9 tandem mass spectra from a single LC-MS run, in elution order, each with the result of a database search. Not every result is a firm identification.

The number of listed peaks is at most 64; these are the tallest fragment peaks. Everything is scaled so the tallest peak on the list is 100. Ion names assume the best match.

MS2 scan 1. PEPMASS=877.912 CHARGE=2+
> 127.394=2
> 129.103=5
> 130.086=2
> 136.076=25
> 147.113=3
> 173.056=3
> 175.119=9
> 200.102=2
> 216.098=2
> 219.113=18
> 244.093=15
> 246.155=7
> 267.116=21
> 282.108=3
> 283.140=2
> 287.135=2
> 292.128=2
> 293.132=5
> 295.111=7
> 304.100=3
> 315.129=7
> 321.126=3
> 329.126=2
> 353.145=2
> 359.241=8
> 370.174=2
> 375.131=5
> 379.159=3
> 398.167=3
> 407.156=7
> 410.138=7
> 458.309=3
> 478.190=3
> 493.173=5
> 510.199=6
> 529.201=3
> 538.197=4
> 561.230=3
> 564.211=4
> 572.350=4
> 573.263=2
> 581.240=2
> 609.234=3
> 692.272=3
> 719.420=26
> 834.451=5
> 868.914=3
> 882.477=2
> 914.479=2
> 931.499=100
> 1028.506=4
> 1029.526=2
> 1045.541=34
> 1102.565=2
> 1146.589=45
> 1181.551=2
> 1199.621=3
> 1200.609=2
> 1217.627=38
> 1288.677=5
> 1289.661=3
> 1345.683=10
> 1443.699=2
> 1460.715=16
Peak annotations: y1 at 175.119, y2 at 246.155, y3 at 359.241, y4 at 458.309, y5 at 572.350, y6 at 719.420, y7 at 834.451, y8 at 931.499, y9 at 1045.541, y10 at 1146.589, y11 at 1217.627, y12 at 1288.677, y13 at 1345.683, y14 at 1460.715, b2 at 295.111, b3 at 410.138, b5 at 538.197, b6 at 609.234, y8-17 at 914.479, y9-17 at 1028.506, y11-18 at 1199.621, y11-17 at 1200.609, y14-17 at 1443.699, b7-18 at 692.272, a2 at 267.116, a5 at 510.199, a6 at 581.240, p-18^2+ at 868.914, N(deam)G internal at 173.056, GAA internal at 200.102, TN internal at 216.098, N(deam)GA internal at 244.093, ATN internal at 287.135, N(deam)GAA internal at 315.129, MN(deam)GA internal at 375.131, PDFNV internal at 573.263, imm. Y at 136.076
Rank 1: YMN(deam)GAATNPDFNVLAR
Confidence: 99%

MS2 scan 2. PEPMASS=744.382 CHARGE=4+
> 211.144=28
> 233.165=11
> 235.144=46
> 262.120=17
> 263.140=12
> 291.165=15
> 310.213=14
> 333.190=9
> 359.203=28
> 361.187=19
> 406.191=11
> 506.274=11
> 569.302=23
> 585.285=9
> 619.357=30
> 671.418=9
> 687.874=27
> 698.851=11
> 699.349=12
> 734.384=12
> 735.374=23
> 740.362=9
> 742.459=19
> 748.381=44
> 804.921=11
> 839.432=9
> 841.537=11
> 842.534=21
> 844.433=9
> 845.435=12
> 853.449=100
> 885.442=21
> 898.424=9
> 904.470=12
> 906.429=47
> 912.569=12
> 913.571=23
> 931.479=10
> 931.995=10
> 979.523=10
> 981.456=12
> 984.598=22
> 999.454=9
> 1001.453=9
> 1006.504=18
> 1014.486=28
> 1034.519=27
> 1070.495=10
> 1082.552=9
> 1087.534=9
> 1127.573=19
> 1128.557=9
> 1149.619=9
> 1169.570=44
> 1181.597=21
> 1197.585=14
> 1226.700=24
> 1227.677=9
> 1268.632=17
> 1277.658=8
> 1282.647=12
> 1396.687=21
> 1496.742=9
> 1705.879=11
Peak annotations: y3 at 359.203, y4 at 506.274, y5 at 619.357, y6 at 734.384, y8 at 906.429, y9 at 1034.519, y10 at 1181.597, y11 at 1282.647, y12 at 1396.687, y12^2+ at 698.851, y13^2+ at 748.381, y14^2+ at 804.921, y15 at 1705.879, y15^2+ at 853.449, y15^3+ at 569.302, y26^3+ at 904.470, b2 at 263.140, b9 at 898.424, b10 at 999.454, b12 at 1169.570, b12^2+ at 585.285, b13 at 1268.632, y15-18^2+ at 844.433, y18-17^2+ at 979.523, b10-18 at 981.456, a2 at 235.144, PI internal at 211.144, VPI internal at 310.213, FKG internal at 333.190, y12^2+ M+1 at 699.349
Rank 1: VYGQQHAGGTLGVPIVNTFKGDDLFPSR via the M+1 peak
Confidence: 85%

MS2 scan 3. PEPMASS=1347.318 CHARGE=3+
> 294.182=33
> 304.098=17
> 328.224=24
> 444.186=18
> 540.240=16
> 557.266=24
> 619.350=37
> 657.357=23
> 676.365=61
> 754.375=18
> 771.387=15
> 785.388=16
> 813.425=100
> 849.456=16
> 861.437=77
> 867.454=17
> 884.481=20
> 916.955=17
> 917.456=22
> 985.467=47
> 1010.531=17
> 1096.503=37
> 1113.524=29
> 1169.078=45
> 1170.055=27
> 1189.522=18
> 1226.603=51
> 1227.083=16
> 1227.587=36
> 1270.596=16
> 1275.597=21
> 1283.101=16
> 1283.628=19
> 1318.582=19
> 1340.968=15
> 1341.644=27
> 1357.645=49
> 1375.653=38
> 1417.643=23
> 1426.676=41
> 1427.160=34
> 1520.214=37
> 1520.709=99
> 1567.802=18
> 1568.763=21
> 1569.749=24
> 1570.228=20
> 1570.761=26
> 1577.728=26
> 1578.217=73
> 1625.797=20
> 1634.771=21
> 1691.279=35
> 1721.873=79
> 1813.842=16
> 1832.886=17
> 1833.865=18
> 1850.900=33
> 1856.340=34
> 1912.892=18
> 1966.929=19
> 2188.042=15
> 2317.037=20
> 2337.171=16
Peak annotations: none made
Rank 1: unknown

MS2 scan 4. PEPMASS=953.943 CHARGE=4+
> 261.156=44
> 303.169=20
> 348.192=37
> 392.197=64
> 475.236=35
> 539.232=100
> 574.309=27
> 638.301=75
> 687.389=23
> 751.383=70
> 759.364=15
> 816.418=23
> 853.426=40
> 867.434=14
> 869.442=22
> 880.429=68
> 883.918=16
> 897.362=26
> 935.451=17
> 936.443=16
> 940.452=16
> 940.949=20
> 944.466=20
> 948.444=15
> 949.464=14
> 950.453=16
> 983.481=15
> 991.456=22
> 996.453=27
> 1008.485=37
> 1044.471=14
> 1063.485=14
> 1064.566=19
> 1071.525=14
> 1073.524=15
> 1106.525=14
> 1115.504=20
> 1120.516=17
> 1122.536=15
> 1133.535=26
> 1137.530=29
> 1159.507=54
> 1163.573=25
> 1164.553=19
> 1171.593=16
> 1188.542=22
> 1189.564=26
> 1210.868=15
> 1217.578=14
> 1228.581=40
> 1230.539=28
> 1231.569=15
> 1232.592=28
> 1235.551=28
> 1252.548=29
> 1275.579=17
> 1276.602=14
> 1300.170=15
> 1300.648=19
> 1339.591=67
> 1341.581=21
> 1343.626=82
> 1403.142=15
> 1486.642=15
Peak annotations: y3 at 261.156, y4 at 392.197, y5 at 539.232, y6 at 638.301, y7 at 751.383, y8 at 880.429, y9 at 1008.485, y10 at 1137.530, y11 at 1252.548, y12 at 1339.591, y13 at 1486.642, y21^2+ at 1235.551, b3 at 348.192, b10 at 1115.504, b11 at 1228.581, b12 at 1343.626, b17^2+ at 949.464, b19^2+ at 1106.525, b24^2+ at 1403.142, y5-64 at 475.236, y7-64 at 687.389, y9-17 at 991.456, y10-64 at 1073.524, y10-17 at 1120.516, b7-18 at 759.364, b16-18^2+ at 883.918, b17-18^2+ at 940.452, b17-17^2+ at 940.949
Rank 1: IAYVDQSHSNIDPDKTIWQN(deam)FSDEQELVM(ox)MGGK
Confidence: 45%
Other candidates: IAYVDQSHSNIDPDKTIWQNFSDEQELVM(ox)MGGK via the M+1 peak [35%]; IAYVDQSHSNIDPDKTIWQ(deam)NFSDEQELVM(ox)MGGK [5%]
Either deamidation, or the instrument picked a heavier isotope.

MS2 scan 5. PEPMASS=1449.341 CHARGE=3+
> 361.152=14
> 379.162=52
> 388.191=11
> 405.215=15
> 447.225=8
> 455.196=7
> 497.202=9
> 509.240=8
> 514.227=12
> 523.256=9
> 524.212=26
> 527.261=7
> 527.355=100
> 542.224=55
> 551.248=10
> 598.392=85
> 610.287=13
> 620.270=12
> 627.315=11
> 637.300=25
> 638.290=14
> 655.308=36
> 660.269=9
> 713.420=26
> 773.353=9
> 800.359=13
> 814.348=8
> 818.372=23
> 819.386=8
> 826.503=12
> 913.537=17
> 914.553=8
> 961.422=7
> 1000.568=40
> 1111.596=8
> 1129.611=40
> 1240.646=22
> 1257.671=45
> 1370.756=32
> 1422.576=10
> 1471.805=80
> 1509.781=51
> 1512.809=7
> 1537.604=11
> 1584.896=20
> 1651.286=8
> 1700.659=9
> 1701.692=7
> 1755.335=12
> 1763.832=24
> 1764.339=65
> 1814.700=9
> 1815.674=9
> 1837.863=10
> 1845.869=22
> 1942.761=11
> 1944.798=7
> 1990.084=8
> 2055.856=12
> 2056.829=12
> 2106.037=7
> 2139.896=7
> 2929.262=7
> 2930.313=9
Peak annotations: y5 at 527.355, y6 at 598.392, y7 at 713.420, y8 at 826.503, y9 at 913.537, y10 at 1000.568, y11 at 1129.611, y12 at 1257.671, y13 at 1370.756, y14 at 1471.805, y15 at 1584.896, y31^2+ at 1763.832, b3 at 379.162, b4 at 542.224, b5 at 655.308, b6 at 818.372, y11-18 at 1111.596, y12-17 at 1240.646, b3-18 at 361.152, b4-18 at 524.212, b5-18 at 637.300, b6-18 at 800.359, a4 at 514.227, a5 at 627.315, QYL internal at 405.215, YQY internal at 455.196, y31^2+ M+1 at 1764.339
Rank 1: SYQYLYPEGETYHFMNTDDYNQITLQESSLDAPGLLK via the M+2 peak
Confidence: 30%
Other candidates: SYQYLYPEGETYHFMNTDDYN(deam)QITLQESSLDAPGLLK via the M+1 peak [30%]; SYQYLYPEGETYHFMN(deam)TDDYNQITLQESSLDAPGLLK via the M+1 peak [25%]; SYQYLYPEGETYHFMNTDDYNQ(deam)ITLQESSLDAPGLLK via the M+1 peak [5%]
Either deamidation, or the instrument picked a heavier isotope.

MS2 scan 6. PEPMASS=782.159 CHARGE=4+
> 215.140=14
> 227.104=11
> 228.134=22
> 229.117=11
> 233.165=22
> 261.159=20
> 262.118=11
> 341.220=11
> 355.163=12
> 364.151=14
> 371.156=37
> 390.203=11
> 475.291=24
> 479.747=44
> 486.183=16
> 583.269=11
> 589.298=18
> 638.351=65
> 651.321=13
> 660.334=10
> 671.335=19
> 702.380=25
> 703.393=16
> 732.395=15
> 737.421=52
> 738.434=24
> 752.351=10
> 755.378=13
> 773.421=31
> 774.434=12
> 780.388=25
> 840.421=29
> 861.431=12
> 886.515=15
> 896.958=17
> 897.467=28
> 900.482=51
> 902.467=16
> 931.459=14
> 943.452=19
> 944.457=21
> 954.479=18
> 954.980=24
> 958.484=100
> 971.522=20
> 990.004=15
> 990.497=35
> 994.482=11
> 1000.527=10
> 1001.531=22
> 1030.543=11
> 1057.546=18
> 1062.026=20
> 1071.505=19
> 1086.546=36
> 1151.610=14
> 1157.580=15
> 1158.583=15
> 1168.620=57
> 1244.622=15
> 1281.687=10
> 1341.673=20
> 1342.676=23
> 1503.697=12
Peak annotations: y6 at 732.395, y7 at 861.431, y8 at 958.484, y8^2+ at 479.747, y10 at 1168.620, b9 at 1071.505, b13 at 1503.697, b13^2+ at 752.351, IVQ internal at 341.220, PEQ internal at 355.163, PEQID internal at 583.269
Rank 1: IKELNEDDNIDGFIVQLPLPEQIDTQK via the M+1 peak
Confidence: 90%

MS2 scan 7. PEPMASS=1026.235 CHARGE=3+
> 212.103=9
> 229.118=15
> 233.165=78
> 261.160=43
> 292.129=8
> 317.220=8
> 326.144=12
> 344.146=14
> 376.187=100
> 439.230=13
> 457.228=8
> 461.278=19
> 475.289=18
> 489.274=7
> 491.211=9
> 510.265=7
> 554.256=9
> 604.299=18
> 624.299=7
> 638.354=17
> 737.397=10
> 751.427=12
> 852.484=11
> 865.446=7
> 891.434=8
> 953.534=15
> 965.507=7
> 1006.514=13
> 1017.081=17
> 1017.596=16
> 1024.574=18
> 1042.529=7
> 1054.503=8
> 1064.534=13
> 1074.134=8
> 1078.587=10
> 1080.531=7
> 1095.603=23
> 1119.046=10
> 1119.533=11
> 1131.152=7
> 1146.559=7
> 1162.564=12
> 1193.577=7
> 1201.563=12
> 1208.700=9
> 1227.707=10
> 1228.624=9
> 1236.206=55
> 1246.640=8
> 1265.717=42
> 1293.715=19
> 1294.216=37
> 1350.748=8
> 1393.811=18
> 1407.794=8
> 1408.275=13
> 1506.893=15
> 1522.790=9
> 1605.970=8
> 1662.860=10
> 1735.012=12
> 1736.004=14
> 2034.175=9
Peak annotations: y3 at 317.220, y5 at 475.289, y6 at 638.354, y7 at 751.427, y8 at 852.484, y9 at 953.534, y10 at 1024.574, y11 at 1095.603, y12 at 1208.700, y13 at 1265.717, y14 at 1393.811, y15 at 1506.893, y16 at 1605.970, y17 at 1735.012, y20^2+ at 1017.081, y24^2+ at 1236.206, y25^2+ at 1293.715, y27^2+ at 1407.794, b2 at 261.160, b3 at 376.187, b4 at 489.274, b5 at 604.299, b9 at 1042.529, y11-17 at 1078.587, y24-17^2+ at 1227.707, a2 at 233.165, a4 at 461.278, PN internal at 212.103, LD internal at 229.118, DID internal at 344.146, PNNI internal at 439.230, LDID internal at 457.228, y25^2+ M+1 at 1294.216, y17 M+1 at 1736.004
Rank 1: FLDIDPNNIANIEVLKGLAATTLYGTLGK via the M+2 peak
Confidence: 90%
Other candidates: FLDIDPNNIAN(deam)IEVLKGLAATTLYGTLGK via the M+1 peak [5%]
Either deamidation, or the instrument picked a heavier isotope.

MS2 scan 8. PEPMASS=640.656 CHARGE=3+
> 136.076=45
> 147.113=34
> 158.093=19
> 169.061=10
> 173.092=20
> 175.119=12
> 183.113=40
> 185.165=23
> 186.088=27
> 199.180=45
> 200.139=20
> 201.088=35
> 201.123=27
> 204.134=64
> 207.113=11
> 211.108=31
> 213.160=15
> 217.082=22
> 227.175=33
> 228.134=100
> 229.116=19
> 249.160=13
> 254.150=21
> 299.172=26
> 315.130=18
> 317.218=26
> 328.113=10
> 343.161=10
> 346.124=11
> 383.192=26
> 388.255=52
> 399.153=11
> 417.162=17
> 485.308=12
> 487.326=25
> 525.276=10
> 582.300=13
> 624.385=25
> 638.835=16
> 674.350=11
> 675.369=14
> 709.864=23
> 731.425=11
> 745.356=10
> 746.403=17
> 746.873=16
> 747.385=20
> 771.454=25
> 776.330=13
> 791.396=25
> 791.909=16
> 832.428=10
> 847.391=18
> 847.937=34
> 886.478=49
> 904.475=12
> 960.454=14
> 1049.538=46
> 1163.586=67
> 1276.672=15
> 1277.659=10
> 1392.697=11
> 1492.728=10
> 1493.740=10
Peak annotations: none made
Rank 1: no confident match

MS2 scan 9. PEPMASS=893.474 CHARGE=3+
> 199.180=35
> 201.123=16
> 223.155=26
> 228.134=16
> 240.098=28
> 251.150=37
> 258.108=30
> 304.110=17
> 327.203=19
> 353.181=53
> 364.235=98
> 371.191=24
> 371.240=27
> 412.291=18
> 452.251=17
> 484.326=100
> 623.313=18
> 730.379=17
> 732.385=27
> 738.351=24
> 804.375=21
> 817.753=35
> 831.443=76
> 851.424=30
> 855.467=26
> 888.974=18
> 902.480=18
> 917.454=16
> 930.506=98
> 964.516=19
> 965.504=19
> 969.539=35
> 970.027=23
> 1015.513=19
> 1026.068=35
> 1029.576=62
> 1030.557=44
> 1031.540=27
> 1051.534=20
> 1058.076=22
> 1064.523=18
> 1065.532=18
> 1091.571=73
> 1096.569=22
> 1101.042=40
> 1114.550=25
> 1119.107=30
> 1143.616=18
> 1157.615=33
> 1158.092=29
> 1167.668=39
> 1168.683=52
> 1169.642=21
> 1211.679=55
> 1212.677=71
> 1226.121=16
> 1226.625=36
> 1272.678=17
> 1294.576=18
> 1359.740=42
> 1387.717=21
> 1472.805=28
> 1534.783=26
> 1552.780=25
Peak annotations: y3 at 371.240, y4 at 484.326, y6 at 730.379, y7 at 831.443, y8 at 930.506, y9 at 1029.576, y11 at 1272.678, y12 at 1387.717, y13 at 1534.783, y18^2+ at 1101.042, y19^2+ at 1157.615, y20^2+ at 1226.121, y20^3+ at 817.753, b3 at 364.235, b7 at 902.480, b9 at 1143.616, b16-18^2+ at 965.504, b17-17^2+ at 1031.540, a2 at 199.180, y20^2+ M+1 at 1226.625
Rank 1: IIHIDFYQLFDDKVVTMDIPVR via the M+1 peak
Confidence: 99%

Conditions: In terms of species, the sample is from Maribacter sp. MAR_2009_72. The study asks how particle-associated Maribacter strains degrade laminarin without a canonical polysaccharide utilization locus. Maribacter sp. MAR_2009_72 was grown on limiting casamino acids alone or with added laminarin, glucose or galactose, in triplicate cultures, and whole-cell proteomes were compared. The sample: strain: MAR_2009_72 (DSM 29384); material: cells; medium: HaHa_100V with 0.3 g/L casamino acids; treatment: galactose; dose: 2 g/L; time: harvest at OD600 0.25. The enzyme used for digestion was trypsin. The peptide ions were fragmented by HCD; the mass spectrometer was Q Exactive HF.